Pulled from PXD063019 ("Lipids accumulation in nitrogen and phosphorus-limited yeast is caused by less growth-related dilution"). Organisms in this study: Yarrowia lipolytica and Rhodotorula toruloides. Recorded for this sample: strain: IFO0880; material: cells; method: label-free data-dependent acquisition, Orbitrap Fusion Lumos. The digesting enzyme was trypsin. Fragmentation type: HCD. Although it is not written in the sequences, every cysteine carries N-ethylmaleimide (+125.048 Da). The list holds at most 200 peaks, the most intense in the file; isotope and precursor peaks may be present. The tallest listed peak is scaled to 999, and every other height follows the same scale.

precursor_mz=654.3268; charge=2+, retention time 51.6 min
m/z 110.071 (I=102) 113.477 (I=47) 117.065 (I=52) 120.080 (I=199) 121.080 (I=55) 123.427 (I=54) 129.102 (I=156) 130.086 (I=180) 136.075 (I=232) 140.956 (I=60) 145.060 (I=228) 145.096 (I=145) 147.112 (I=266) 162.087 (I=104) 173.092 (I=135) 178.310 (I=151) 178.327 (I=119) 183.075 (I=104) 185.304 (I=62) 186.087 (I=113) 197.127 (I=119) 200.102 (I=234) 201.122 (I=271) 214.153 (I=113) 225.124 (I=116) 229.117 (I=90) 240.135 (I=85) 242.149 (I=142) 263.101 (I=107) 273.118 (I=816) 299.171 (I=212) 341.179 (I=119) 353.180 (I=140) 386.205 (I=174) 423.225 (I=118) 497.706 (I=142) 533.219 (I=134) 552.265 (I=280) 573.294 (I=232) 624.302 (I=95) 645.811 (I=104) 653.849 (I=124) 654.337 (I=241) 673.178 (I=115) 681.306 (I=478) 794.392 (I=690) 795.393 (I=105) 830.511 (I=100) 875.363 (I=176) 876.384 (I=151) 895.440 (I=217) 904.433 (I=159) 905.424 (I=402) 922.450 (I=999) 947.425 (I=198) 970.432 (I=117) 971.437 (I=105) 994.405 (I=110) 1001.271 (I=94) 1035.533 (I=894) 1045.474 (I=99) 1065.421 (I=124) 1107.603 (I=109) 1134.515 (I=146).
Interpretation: SGQIQLEEFEK (prob. 99%)
Chemical formula: C57H90N14O21 | Precursor error: -1.1 ppm | Cleavages seen: 8 of 10 | Precursor neutral mass: 1306.639 Da
Ion assignments: 117.07 a2; 120.08 imm F; 129.10 y1-H2O; 130.09 y1-NH3; 145.06 b2; 147.11 y1; 186.09 int. GQ; 214.15 int. QI-CO; 242.15 int. QI; 273.12 b3; 299.17 int. GQI; 386.21 b4; 423.23 y3; 552.27 y4; 573.29 y9-H2O^2; 645.81 prec-NH3^2; 681.31 y5; 794.39 y6; 795.39 y6 13C; 904.43 y7-H2O; 905.42 y7-NH3; 922.45 y7; 1035.53 y8